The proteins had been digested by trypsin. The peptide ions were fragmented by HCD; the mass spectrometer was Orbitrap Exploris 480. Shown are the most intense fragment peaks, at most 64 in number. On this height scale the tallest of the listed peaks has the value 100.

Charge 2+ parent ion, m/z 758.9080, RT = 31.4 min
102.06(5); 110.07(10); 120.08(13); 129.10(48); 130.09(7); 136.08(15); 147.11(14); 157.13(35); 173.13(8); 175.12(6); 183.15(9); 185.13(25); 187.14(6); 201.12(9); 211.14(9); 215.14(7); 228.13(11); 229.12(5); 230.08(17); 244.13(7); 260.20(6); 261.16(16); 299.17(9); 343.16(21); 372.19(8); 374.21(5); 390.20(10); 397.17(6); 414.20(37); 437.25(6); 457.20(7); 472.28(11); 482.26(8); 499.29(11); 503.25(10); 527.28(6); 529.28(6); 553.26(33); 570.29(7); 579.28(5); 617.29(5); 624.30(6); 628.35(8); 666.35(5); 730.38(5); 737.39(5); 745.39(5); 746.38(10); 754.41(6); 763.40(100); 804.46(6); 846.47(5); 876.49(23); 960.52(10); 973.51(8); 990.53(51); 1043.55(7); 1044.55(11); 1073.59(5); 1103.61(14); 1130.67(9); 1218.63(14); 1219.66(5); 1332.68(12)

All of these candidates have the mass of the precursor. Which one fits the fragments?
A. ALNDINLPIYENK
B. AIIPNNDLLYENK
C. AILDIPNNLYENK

Option: A; peptide: ALNDINLPIYENK. Matched b and y ions by option: 16 for A, 7 for B and 7 for C.

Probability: 0.99
Assignments:
  763.40 y6
  990.53 y8
  129.10 y1-H2O
  414.20 b4
  157.13 a2
  553.26 y4
  185.13 b2
  876.49 y7
  343.16 internal-LND
  230.08 internal-ND
  261.16 y2
  136.08 imm. Y
  1103.61 y9
  1218.63 y10
  147.11 y1
  1332.68 y11
  499.29 a5
  228.13 internal-LN
  503.25 internal-PIYE
  390.20 y3
  746.38 y6-NH3
  183.15 internal-LP-CO
  299.17 b3
  211.14 internal-LP
  201.12 internal-DI-CO
  973.51 y8-NH3
  372.19 y3-H2O
  244.13 y2-NH3
  130.09 y1-NH3
  754.41 b7
  527.28 b5
  397.17 b4-NH3
  624.30 b6-NH3
  737.39 b7-NH3
  666.35 y5
  745.39 y6-H2O
  102.06 imm. E
  374.21 internal-PIY
  229.12 internal-DI
  617.29 internal-PIYEN